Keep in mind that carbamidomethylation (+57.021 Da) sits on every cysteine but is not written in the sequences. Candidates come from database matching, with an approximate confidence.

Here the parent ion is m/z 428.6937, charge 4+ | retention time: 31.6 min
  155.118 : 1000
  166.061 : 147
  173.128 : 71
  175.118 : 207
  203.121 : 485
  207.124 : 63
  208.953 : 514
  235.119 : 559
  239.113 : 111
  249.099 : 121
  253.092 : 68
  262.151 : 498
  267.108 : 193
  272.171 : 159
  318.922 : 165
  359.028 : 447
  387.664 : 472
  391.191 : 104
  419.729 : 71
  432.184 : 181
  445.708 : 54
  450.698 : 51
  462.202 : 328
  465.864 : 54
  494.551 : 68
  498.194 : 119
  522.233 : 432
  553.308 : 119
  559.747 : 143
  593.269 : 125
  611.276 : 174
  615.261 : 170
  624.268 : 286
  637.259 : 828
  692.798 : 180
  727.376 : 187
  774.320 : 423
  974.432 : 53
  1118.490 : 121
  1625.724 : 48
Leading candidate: VMPHEGSSLHDMESR
Reliability: 99%
Next best: nothing close
Modifications: none
Formula: C69H110N22O25S2
Precursor mass error: +0.2 ppm
Backbone bonds with an ion: 11 of 14
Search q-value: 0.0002
Species: Salmo salar
Observed mass: 1710.746 Da
Peptide ends: one end was not made by the enzyme
Order not shown by the fragments: V1-M2, G6-S7, S8-L9
Marked peaks: [(175.118, "y1"), (203.121, "a2"), (207.124, "internal PH-CO"), (235.119, "internal PH"), (239.113, "internal HE-CO"), (249.099, "internal HE-H2O"), (253.092, "internal HD"), (262.151, "y2"), (267.108, "internal HE"), (387.664, "y6^2"), (391.191, "y3"), (462.202, "y12^3"), (494.551, "y13^3"), (522.233, "y4"), (559.747, "y10^2"), (615.261, "y11-H2O^2"), (624.268, "y11^2"), (637.259, "y5"), (692.798, "y12^2"), (774.320, "y6"), (974.432, "y8"), (1118.490, "y10")]

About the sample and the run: Origin (species): Salmo salar. Sample conditions: material: blood plasma. The proteins underwent trypsin digestion. These spectra were measured on Q Exactive.